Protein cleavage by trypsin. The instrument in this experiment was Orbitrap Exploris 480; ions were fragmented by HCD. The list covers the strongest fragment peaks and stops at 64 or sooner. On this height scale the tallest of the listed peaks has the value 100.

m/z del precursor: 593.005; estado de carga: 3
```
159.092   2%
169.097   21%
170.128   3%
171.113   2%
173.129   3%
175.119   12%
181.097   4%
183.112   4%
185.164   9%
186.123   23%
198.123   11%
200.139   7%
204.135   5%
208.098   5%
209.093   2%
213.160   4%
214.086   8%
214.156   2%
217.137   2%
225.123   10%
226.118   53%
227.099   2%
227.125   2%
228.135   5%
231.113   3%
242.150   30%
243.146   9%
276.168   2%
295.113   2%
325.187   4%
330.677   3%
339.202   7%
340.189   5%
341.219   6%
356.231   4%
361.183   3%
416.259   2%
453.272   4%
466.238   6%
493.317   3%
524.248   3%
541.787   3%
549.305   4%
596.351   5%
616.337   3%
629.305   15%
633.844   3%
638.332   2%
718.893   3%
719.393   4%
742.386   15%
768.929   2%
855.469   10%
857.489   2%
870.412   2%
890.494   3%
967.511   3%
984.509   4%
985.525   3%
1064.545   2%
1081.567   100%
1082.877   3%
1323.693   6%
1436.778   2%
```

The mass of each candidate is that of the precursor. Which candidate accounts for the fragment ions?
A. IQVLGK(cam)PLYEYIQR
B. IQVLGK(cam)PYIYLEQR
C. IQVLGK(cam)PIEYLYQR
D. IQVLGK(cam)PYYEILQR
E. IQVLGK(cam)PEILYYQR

E: IQVLGK(cam)PEILYYQR. Matched b and y ions: 10 for A, 9 for B, 11 for C, 10 for D and 13 for E.

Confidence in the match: 0.90
Labelled peaks: 171.113 (int(LG)) | 175.119 (y1) | 185.164 (int(VL-28)) | 200.139 (int(QV-28)) | 213.160 (int(VL)) | 214.156 (a2) | 225.123 (b2-17) | 228.135 (int(QV)) | 242.150 (b2) | 243.146 (int(GK(cam))) | 341.219 (b3) | 356.231 (int(LGK(cam))) | 453.272 (int(PEIL)) | 466.238 (y3) | 493.317 (b5-18) | 629.305 (y4) | 633.844 (y9^2+) | 718.893 (y11^2+) | 719.393 (y11^2+ M+1) | 742.386 (y5) | 855.469 (y6) | 984.509 (y7) | 1064.545 (y8-17) | 1081.567 (y8) | 1323.693 (y10) | 1436.778 (y11)